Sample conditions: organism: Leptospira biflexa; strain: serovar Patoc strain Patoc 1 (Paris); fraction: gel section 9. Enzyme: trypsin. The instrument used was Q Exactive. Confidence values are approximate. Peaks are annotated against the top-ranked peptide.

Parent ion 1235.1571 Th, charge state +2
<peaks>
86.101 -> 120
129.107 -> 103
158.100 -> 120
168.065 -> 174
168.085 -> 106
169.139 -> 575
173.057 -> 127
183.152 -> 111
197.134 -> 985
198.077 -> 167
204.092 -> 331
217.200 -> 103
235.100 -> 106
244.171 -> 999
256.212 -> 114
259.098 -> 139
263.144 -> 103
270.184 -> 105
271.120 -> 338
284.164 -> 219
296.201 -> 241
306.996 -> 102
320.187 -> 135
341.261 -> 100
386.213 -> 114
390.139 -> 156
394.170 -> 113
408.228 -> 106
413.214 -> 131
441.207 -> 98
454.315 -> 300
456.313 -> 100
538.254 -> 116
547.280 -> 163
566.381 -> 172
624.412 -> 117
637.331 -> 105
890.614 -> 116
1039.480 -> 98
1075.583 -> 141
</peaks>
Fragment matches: {"y2+": 244.17, "y4+": 454.32, "y6+": 624.41, "b4+": 441.21, "b5+": 538.25, "b6+": 637.33, "b10+": 1039.48, "y1-H2O+": 129.11, "a4+": 413.21, "int VAV": 270.18, "int PVV": 296.20, "int YET": 394.17, "immonium L/I": 86.10}
Possible sequences:
- (-17.03)-QSEIPVVSTDSVAVYETGGIPIPK 0.90
Formula: C111H177N25O38 | Bonds covered: 7 of 23 | Measured neutral mass: 2468.300 Da | Residues whose order the peaks leave open: Q1-I4, V7-D10, S11-G18, G19-I20, P21-I22, P23-K24